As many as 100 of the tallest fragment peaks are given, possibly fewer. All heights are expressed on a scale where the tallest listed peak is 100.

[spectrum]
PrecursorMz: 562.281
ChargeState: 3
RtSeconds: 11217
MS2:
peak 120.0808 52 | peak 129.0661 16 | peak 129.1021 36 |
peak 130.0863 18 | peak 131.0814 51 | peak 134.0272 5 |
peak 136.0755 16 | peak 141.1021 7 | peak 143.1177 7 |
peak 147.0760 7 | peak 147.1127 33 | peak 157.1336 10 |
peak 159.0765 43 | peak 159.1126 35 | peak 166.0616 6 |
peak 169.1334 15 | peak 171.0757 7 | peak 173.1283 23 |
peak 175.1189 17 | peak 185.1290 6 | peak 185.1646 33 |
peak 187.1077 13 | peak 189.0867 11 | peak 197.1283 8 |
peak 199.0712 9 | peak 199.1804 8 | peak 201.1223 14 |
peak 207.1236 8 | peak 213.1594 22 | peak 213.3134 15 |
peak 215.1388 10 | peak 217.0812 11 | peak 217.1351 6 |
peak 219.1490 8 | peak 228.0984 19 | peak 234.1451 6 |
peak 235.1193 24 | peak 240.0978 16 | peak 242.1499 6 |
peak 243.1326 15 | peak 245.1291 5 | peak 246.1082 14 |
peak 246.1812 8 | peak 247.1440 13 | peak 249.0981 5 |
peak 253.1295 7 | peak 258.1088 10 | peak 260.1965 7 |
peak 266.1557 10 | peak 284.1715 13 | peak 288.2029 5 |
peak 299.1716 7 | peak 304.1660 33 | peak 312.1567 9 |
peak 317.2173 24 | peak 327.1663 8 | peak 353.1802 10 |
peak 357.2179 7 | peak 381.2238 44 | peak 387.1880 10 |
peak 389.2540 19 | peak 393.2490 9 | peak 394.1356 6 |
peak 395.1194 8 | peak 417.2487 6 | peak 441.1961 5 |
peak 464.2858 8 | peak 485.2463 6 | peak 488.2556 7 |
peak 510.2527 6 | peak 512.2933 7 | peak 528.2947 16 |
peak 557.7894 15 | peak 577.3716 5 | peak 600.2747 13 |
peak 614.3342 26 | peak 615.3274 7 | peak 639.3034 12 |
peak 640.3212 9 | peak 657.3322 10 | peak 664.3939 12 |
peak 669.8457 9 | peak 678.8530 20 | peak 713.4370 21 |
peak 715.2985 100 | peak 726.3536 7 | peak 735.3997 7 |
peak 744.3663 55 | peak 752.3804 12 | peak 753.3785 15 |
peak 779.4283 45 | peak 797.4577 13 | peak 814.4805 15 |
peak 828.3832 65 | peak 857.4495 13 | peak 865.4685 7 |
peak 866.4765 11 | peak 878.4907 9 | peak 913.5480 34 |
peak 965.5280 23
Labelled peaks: 147.1127: y1, 284.1715: y2, 381.2238: y3, 528.2947: y4, 657.3322: y5, 744.3663: y6, 857.4495: y7, 485.2463: b4, 600.2747: b5, 715.2985: b6, 828.3832: b7, 129.1021: y1-H2O, 130.0863: y1-NH3, 726.3536: y6-H2O, 120.0808: imm F
Proposed sequence: DRVNDDLISEFPHK
Estimated confidence: high
Alternatives: -
PTMs: none | Molecular formula: C73H113N21O25 | Cleavages seen: 10 of 13 | Measured neutral mass: 1683.821 Da | Stretches of unproven order: D1-N4

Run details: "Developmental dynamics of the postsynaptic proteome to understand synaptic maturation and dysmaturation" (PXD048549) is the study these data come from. The study's record names Callithrix jacchus and Mus musculus. Recorded for this sample: health: normal; time: adult; extract: postsynaptic density fraction. Digestion of the proteins employed trypsin. Fragmentation by HCD; spectra measured on Q Exactive HF-X.